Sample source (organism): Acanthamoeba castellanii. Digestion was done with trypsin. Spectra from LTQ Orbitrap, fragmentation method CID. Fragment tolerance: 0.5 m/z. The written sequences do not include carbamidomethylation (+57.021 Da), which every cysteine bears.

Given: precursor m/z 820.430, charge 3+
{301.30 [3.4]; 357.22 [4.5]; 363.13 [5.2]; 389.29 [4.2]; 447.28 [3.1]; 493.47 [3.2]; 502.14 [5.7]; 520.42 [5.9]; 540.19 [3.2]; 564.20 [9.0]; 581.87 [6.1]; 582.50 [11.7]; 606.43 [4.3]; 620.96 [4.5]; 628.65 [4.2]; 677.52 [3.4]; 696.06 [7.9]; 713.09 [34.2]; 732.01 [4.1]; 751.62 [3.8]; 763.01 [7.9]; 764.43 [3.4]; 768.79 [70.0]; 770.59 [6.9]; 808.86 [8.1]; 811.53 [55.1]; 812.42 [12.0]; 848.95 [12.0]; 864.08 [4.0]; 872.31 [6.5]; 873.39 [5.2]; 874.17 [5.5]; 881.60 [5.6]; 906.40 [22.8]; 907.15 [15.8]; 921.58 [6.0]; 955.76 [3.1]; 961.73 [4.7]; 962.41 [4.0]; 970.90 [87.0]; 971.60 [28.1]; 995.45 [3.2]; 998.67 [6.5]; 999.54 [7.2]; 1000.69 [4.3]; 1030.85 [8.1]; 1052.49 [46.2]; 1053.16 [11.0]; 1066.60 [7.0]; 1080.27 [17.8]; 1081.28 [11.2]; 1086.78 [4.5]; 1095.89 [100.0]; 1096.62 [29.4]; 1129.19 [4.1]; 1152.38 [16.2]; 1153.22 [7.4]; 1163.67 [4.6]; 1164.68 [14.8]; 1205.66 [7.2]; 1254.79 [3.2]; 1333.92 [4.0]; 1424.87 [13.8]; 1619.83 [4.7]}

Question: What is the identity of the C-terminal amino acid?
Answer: K, that is, lysine.

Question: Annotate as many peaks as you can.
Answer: 301.30 = y3 +PGK, 998.67 = y9, 564.20 = y10^2 +K, 1254.79 = y11 +Q, 677.52 = y12^2 +V, 1424.87 = y13 +A, 713.09 = y13^2, 770.59 = y14^2 +D, 848.95 = y16^2 +GV, 906.40 = y17^2 +D, 970.90 = y18^2 +E, 1052.49 = y19^2 +Y, 1095.89 = y20^2 +S, 1152.38 = y21^2 +L, 768.79 = y21^3, 357.22 = b4, 520.42 = b5 +Y, 764.43 = b7 +ED, 1205.66 = b12, 921.58 = b17^2, 1030.85 = b19^2 +AF, 1080.27 = b20^2 +V, 864.08 = b16-H2O^2

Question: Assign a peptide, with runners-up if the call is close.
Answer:
  GVLSYEDGVDAVQKPWPAFVPGK [90%]